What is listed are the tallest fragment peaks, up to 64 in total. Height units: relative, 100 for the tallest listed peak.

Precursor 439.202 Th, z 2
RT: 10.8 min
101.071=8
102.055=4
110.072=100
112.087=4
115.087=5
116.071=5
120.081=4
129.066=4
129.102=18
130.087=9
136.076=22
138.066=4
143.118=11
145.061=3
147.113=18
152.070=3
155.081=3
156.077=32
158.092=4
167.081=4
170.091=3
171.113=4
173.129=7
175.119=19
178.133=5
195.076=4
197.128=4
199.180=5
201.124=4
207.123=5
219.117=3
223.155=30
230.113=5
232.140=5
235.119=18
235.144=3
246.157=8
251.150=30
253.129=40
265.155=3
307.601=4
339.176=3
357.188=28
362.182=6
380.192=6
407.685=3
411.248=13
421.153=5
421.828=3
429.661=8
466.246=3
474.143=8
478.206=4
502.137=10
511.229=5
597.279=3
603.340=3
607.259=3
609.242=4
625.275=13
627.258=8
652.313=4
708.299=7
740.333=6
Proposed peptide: HLEMNPH - firm, 99%
PTMs: none
Chemical formula: C37H56N12O11S
Monoisotopic mass: 876.3912 Da
Share of listed intensity explained: 50%
Source protein: ATP-dependent RNA helicase A (DHX9, Q08211)
Taxon: Homo sapiens
Precursor neutral mass: 876.389 Da
Termini: one end was not made by the enzyme
Residues whose order the peaks leave open: none
Explained peaks:
| m/z | ion |
|---|---|
| 110.072 | immonium H |
| 253.129 | y2 |
| 156.077 | y1 |
| 223.155 | a2 |
| 251.150 | b2 |
| 235.119 | y2-H2O |
| 625.275 | b5 |
| 627.258 | y5 |
| 740.333 | y6 |
| 380.192 | b3 |
| 362.182 | b3-H2O |
| 511.229 | b4 |
| 609.242 | y5-H2O |
| 102.055 | immonium E |
| 138.066 | y1-H2O |
| 597.279 | a5 |
| 607.259 | b5-H2O |

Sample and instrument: Organism(s): Homo sapiens. Proteolysis was carried out with trypsin. Instrument: Q Exactive (fragmentation by HCD).